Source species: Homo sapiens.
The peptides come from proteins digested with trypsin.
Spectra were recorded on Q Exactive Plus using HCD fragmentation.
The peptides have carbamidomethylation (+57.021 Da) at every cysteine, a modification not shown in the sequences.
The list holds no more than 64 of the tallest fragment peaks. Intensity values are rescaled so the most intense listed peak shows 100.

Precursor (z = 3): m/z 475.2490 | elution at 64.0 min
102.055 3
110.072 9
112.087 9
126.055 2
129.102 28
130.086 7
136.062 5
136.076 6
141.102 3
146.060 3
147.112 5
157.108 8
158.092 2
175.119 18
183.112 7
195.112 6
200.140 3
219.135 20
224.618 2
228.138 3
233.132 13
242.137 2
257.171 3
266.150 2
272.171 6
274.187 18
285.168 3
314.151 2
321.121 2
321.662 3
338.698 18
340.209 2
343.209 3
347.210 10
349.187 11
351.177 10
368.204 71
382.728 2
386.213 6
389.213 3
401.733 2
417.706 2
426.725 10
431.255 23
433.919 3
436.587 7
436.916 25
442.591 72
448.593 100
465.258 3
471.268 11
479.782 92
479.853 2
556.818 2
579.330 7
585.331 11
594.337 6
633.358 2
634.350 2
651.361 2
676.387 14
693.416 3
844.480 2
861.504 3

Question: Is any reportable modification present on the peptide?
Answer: Yep: phosphorylation on T4.

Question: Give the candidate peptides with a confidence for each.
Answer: RGAT(ph)PPAPPRAPR
Confidence in the match: secure, 99%
Other contenders: none close

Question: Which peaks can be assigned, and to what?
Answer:
479.78 → y9++
442.59 → parent-H3PO4+++
368.20 → b4-H3PO4
431.26 → y8++
338.70 → y6-NH3++
175.12 → y1
676.39 → y6-NH3
233.13 → b5-H3PO4++
471.27 → y9-NH3++
585.33 → y12-H3PO4++
347.21 → y6++
112.09 → imm(R-NH3)
157.11 → y1-H2O
579.33 → y5-NH3
272.17 → y2
195.11 → internal-PP
861.50 → y8
693.42 → y6
465.26 → b5-H3PO4
343.21 → y3
257.17 → a3
285.17 → b3
158.09 → y1-NH3
844.48 → y8-NH3
266.15 → internal-PPA
556.82 → y11-H3PO4++
382.73 → y7++